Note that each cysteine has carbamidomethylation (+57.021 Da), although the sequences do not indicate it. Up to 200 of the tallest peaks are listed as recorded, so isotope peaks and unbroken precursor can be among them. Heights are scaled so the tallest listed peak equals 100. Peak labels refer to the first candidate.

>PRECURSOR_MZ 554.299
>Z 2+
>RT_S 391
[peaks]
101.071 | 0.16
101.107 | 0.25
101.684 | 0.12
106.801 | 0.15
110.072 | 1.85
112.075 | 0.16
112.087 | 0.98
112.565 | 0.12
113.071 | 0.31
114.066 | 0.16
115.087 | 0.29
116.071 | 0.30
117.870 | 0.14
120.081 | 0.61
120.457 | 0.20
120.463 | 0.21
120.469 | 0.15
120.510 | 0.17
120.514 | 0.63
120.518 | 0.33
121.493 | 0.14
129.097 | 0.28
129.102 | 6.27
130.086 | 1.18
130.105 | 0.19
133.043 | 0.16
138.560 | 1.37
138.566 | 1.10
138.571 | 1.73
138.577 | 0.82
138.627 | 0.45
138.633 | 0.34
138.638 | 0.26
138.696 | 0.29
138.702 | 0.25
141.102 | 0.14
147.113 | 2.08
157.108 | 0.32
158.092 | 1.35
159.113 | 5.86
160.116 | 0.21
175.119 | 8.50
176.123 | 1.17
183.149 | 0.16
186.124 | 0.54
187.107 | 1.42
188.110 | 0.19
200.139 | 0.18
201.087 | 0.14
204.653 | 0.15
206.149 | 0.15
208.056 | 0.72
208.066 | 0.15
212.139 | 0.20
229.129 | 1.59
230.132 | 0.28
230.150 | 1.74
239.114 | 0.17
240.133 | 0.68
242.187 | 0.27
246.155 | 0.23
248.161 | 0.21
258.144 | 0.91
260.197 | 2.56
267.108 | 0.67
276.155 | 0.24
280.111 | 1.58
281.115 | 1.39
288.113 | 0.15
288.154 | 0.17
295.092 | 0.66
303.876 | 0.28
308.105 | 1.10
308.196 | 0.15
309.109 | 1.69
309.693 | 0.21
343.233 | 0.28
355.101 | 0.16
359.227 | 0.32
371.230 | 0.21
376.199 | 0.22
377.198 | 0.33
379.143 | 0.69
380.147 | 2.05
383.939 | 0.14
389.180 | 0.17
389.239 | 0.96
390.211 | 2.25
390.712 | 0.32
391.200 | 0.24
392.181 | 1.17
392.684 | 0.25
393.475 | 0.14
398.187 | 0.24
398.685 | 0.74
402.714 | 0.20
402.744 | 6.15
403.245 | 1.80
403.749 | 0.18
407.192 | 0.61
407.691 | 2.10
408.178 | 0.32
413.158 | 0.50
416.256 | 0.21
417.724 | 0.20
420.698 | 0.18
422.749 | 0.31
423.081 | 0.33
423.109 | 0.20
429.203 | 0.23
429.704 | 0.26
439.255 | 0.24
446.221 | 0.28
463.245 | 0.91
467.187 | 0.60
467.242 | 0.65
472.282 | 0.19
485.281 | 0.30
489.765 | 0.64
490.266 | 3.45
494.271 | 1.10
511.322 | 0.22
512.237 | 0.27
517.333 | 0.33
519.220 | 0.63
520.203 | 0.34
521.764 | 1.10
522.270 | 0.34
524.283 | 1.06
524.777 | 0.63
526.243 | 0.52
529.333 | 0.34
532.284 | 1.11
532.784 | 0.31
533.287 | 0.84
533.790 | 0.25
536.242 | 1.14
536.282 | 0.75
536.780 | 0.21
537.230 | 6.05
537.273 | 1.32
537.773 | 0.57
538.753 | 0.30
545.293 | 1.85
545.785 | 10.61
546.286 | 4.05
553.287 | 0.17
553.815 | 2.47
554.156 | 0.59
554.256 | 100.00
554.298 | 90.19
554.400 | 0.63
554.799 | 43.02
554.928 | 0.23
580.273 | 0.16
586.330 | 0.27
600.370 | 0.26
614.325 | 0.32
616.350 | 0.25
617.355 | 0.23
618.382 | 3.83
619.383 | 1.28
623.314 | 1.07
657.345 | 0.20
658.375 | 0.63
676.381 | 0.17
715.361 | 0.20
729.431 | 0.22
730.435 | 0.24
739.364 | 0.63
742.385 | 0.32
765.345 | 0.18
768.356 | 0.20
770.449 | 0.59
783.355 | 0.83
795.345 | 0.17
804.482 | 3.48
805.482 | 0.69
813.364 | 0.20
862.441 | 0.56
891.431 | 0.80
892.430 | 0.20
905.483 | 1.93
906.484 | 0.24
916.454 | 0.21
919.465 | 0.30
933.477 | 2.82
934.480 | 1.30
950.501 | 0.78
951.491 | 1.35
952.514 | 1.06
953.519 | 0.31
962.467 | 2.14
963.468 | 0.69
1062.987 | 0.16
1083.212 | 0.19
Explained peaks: 554.298 [precursor^2], 554.799 [precursor^2 M+1], 545.785 [precursor-NH3^2], 175.119 [y1], 546.286 [precursor-NH3^2 M+1], 933.477 [b8], 390.211 [y6^2], 962.467 [y8-NH3], 905.483 [a8], 545.293 [precursor-H2O^2], 229.129 [y2-NH3], 158.092 [y1-NH3], 934.480 [b8 M+1], 176.123 [y1 M+1], 494.271 [y4], 623.314 [y5], 112.087 [immonium R-NH3], 891.431 [y7-NH3], 963.468 [y8-NH3 M+1], 467.242 [b8^2], 120.081 [immonium F], 862.441 [b7], 614.325 [b5], 390.712 [y6^2 M+1], 157.108 [y1-H2O], 485.281 [b4], 446.221 [y7-NH3^2], 230.132 [y2-NH3 M+1], 586.330 [a5], 101.107 [a1], 906.484 [a8 M+1], 246.155 [y2], 376.199 [y3-NH3], 916.454 [b8-NH3], 892.430 [y7-NH3 M+1], 200.139 [b2]
Hits:
- KAERETFAR, 99%
Molecular formula: C47H78N16O15
Matched intensity: 46%
Bond coverage: 6 of 8
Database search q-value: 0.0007
Protein match: Large ribosomal subunit protein mL52 (MRPL52, Q86TS9)
Protein positions: 67-75
Protein's organism: Homo sapiens
Measured neutral mass: 1106.583 Da
Order taken from the database: K1-A2, T6-F7

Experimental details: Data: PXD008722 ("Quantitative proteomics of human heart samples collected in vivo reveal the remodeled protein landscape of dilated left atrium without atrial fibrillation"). Organism(s): Homo sapiens. The digest was prepared with trypsin. Mass spectrometer Q Exactive, fragmentation HCD.